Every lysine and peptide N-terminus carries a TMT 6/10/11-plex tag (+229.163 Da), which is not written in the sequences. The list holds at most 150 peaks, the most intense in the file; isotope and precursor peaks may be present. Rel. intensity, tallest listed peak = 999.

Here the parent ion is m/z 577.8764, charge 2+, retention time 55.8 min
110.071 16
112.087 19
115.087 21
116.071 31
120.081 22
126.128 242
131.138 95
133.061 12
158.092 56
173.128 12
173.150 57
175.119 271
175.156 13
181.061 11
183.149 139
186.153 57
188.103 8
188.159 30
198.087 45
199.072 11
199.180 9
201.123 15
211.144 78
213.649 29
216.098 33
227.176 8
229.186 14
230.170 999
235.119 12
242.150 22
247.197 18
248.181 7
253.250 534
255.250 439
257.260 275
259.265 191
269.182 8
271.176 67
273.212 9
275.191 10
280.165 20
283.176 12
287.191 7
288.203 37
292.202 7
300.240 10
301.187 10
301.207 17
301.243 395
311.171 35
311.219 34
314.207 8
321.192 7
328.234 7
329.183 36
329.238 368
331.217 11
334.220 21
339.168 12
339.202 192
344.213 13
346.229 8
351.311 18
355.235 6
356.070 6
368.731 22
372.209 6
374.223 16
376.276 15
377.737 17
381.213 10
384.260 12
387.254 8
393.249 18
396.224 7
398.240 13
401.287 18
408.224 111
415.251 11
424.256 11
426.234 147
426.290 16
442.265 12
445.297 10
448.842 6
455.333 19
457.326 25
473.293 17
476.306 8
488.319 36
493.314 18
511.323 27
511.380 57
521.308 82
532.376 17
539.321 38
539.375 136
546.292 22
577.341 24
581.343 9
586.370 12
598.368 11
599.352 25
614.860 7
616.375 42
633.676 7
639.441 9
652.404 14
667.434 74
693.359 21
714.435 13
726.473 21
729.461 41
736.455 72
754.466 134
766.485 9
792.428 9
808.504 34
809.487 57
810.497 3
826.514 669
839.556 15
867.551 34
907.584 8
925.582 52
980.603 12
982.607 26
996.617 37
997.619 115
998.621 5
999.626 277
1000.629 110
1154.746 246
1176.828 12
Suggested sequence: VPIQSIIR
ID confidence: very strong, 99%
Modifications: only the fixed ones
Molecular formula: C50[13C]4H96N13[15N]O13
Calculated monoisotopic mass: 1153.7386 Da
Share of listed intensity explained: 56%
Bonds covered: 7 of 7
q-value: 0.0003
Measured neutral mass: 1153.738 Da
Order taken from the database: none
Peak identities: 230.170 -> tag ion | 826.514 -> y7+ | 301.243 -> a1+ | 329.238 -> b1+ | 175.119 -> y1+ | 1154.746 -> p+ | 126.128 -> reporter | 339.202 -> int PIQ | 426.234 -> int PIQS | 539.375 -> b3+ | 754.466 -> b5+ | 131.138 -> reporter | 667.434 -> b4+ | 736.455 -> b5-H2O+ | 271.176 -> y2-NH3+ | 511.380 -> a3+ | 809.487 -> y7-NH3+ | 158.092 -> y1-NH3+ | 616.375 -> y5+ | 729.461 -> y6+ | 539.321 -> int PIQSI | 288.203 -> y2+ | 329.183 -> int IQS | 488.319 -> y4+ | 311.171 -> int IQS-H2O | 808.504 -> y7-H2O+ | 867.551 -> b6+ | 599.352 -> y5-NH3+ | 726.473 -> a5+ | 112.087 -> imm(R-NH3) | 401.287 -> y3+ | 426.290 -> b2+ | 839.556 -> a6+ | 652.404 -> int PIQSII | 442.265 -> int IQSI | 384.260 -> y3-NH3+ | 598.368 -> y5-H2O+ | 639.441 -> a4+ | 314.207 -> int SII | 810.497 -> y7-NH3+ iso1

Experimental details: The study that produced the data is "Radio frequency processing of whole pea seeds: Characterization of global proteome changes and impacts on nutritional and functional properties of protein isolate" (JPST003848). Sample species: Lathyrus oleraceus subsp. oleraceus. Recorded for this sample: material: seed protein isolate. Digestion of the proteins employed trypsin. Acquisition was done on Q Exactive.